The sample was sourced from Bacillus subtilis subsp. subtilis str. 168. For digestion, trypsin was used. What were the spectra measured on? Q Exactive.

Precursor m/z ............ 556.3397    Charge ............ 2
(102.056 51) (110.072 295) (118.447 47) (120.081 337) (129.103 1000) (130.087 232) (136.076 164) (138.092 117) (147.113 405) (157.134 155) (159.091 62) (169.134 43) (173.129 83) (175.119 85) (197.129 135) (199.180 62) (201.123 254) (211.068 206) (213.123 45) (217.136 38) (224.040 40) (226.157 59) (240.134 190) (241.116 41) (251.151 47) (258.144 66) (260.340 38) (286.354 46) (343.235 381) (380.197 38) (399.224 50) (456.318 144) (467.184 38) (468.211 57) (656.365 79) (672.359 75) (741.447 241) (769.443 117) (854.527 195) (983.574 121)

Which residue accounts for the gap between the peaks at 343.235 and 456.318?
Here the gap is 113.083, a match for leucine or isoleucine (L/I) with its residue mass of 113.084.

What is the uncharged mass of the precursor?
From (m/z − 1.00728) × 2 we get 1110.665 Da.

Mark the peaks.
mz,ion
102.056,imm. E
129.103,y1-18
130.087,y1-17
147.113,y1
240.134,b2-18
241.116,b2-17
258.144,b2
343.235,y3
399.224,LGID internal
456.318,y4
656.365,b6
741.447,y7
769.443,b7
854.527,y8
983.574,y9

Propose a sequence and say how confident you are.
KELGIDLPVK [very high]

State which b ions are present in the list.
b2, b6 and b7.

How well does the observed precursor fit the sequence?
The expected m/z is 556.3397, making the error 0.0 ppm.

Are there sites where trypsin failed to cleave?
Missed sites: 1, after K1.

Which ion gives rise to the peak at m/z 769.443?
m/z 769.443 corresponds to b7, i.e. the first 7 residues (KELGIDL), charge 1+.